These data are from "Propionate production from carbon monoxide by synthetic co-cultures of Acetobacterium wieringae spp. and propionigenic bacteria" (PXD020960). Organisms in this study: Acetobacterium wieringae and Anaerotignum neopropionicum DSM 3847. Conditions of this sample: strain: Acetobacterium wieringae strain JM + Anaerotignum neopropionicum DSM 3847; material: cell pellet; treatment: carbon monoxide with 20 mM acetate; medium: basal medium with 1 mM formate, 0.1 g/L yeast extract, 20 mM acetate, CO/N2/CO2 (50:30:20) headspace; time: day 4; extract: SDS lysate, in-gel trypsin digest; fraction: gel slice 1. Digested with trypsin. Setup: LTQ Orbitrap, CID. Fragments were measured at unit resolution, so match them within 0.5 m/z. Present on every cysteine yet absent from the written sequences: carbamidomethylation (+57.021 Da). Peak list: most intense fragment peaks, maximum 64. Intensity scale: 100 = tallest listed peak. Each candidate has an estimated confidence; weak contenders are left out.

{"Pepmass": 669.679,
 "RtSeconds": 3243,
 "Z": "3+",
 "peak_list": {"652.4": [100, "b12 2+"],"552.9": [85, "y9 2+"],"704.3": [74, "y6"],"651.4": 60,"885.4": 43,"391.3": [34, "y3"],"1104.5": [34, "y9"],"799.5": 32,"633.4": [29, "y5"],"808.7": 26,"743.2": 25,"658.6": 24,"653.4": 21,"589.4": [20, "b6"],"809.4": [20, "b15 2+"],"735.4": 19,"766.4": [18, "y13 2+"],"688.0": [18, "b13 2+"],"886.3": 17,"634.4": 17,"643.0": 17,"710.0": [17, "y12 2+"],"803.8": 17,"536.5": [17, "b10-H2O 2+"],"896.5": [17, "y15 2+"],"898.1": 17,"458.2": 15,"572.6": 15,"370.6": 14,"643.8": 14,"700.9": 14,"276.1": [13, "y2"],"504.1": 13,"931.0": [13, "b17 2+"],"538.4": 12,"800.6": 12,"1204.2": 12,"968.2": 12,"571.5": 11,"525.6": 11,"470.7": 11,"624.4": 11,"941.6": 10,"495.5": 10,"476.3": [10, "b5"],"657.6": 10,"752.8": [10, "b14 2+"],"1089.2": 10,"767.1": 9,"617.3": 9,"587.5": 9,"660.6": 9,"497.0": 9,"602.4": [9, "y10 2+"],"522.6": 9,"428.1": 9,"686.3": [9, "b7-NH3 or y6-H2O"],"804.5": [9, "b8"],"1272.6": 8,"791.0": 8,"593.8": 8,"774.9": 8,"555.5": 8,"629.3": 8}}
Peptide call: GGTFLLNTVWDVAELDEK (99%)
Mods: none | Formula: C91H139N21O30 | Backbone bonds with an ion: 11 of 17 | Protein: Pyruvate:ferredoxin oxidoreductase (nifJ, A0A1F2PLS7) | Protein positions: 506-523 | Residues the ladder does not order: G1-T3, F4-L5, N7-T8, W10-V12